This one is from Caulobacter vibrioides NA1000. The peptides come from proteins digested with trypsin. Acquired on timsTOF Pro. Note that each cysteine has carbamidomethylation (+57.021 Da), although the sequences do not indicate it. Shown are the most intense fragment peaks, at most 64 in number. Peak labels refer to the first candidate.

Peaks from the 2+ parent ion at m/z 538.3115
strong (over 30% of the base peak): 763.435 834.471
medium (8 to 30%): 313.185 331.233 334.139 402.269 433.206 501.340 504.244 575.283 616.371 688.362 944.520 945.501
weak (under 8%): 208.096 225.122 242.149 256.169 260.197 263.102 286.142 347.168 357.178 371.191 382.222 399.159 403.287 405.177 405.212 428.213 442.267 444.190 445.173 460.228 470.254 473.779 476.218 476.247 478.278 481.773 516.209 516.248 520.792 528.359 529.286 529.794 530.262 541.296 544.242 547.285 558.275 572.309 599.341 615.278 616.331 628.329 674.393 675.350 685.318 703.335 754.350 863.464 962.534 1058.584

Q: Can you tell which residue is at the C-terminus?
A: Lysine, symbol K.

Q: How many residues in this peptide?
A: A total of 10 residues.

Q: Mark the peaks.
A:
225.12 b2-NH3+
242.15 b2+
260.20 y2+
263.10 int(FD)
286.14 int(DVA)
313.19 b3+
331.23 y3+
334.14 int(AFD)
357.18 int(DVAA)
382.22 y7++
402.27 y4+
433.21 int(AFDV)
481.77 y9++
501.34 y5+
529.79 precursor-NH3++
547.29 a5+
575.28 b5+
599.34 y6-NH3+
616.37 y6+
763.44 y7+
834.47 y8+
944.52 y9-H2O+
945.50 y9-NH3+
962.53 y9+

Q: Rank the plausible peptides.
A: LQAFDVAALK
Confidence: high, 99%
Lower-ranked matches: none close

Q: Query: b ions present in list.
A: b2, b3 and b5.

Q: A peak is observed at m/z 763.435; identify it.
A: At m/z 763.435 the ion is y7+, which denotes the last 7 residues (FDVAALK), charge 1+.

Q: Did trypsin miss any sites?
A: No site was missed.